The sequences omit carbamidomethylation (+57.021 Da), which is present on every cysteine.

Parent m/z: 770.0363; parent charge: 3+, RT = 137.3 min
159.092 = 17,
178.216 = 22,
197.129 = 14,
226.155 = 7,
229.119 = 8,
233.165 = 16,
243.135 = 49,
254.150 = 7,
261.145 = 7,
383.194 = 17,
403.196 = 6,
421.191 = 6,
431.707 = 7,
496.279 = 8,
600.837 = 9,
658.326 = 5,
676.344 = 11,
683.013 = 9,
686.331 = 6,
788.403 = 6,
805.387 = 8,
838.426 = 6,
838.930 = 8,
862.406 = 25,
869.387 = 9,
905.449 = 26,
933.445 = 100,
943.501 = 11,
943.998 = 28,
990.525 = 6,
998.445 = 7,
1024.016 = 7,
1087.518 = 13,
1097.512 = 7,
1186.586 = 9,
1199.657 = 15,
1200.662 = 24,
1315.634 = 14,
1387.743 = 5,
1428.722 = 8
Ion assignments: 159.09 is immonium W, 229.12 is int. LD, 243.14 is y2-H2O, 254.15 is int. PGV, 261.15 is y2, 383.19 is int. PGVE, 403.20 is b6++, 431.71 is b7++, 496.28 is int. PGVEI, 658.33 is b12++, 676.34 is b5, 805.39 is b6, 862.41 is b7, 905.45 is a8, 933.45 is b8, 1087.52 is b10, 1186.59 is b11, 1315.63 is b12, 1428.72 is b13
Call: RLDYQEGAPGVEISCWSVEL - 90%
Mods: only the fixed ones
Formula: C101H154N26O34S
Matched intensity: 60%
Bond coverage: 9 of 19
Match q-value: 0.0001
Observed mass: 2307.087 Da
Stretches of unproven order: R1-Q5, P9-G10, S14-V18, E19-L20

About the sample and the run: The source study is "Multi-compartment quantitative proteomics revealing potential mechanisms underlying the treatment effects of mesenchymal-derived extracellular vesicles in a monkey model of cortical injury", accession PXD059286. In terms of species, the sample is from Macaca mulatta. Experimental condition: material: depleted plasma; health: cortical injury of primary motor cortex; time: 14 days after injury (before second infusion). Cleaved with trypsin. Fragmentation: HCD; instrument: Orbitrap Fusion Lumos.